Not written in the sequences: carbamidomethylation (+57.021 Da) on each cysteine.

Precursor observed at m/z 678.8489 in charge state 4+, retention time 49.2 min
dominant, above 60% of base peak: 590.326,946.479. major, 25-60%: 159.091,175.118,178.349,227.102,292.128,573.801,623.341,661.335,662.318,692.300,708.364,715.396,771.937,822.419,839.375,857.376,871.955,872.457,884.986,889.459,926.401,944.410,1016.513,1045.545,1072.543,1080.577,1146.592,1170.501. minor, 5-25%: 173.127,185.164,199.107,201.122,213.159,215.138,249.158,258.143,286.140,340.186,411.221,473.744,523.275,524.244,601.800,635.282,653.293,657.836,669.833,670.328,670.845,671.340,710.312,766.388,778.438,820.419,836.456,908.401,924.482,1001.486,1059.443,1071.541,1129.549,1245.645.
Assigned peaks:
y8 889.459
y9 946.479
y9++ 473.744
y10 1045.545
y10++ 523.275
y11 1146.592
y11++ 573.801
y12++ 623.341
y14++ 715.396
y15++ 771.937
y16++ 836.456
y17++ 884.986
y17+++ 590.326
b5 524.244
b6 653.293
b7 710.312
b8 857.376
b9 944.410
b11 1170.501
y2-H2O 258.143
b6-H2O 635.282
b7-H2O 692.300
b9-H2O 926.401
VT-CO internal 173.127
LV-CO internal 185.164
PE-CO internal 199.107
VT internal 201.122
LV internal 213.159
PE internal 227.102
VEG internal 286.140
GFS internal 292.128
PEL internal 340.186
PELA internal 411.221
Proposed peptides: {"EASHVEGFSPELALVTVGGGKELEEK": 0.99}
Modified residues: none
Precursor error: +0.4 ppm
Observed mass: 2711.366 Da

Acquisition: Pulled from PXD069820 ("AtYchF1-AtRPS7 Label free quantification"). Species: Arabidopsis thaliana. The proteins were cleaved with trypsin. Tandem mass spectra were obtained on Orbitrap Fusion Lumos by means of HCD fragmentation.